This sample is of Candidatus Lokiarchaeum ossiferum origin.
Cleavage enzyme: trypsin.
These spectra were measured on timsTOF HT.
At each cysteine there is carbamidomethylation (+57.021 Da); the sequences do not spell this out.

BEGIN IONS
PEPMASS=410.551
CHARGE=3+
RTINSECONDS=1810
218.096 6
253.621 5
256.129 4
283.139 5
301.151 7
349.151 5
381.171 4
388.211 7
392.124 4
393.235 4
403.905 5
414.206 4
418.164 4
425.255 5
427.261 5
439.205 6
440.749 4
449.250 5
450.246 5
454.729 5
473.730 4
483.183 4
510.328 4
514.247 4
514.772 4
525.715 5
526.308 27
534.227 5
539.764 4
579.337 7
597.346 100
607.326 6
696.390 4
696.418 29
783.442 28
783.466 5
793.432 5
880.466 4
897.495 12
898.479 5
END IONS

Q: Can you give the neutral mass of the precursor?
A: 1228.631 Da. Working: subtract the proton mass 1.00728 from the m/z, then multiply by 3.

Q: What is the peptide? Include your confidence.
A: GGAFNSVATLHR (almost certain)

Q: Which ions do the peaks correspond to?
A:
425.255 y3
526.308 y4
597.346 y5
696.418 y6
783.442 y7
897.495 y8
449.250 y8++
534.227 b6
579.337 y5-H2O
880.466 y8-NH3
283.139 int. NSV-H2O
301.151 int. NSV
349.151 int. FNS

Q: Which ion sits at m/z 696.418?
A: m/z 696.418 is identified as y6, representing the last 6 residues (VATLHR), charge 1+.

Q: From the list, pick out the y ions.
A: y3, y4, y5, y6, y7 and y8.

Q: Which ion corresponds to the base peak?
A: You are looking at y5 at m/z 597.346, which corresponds to the last 5 residues (ATLHR), charge 1+.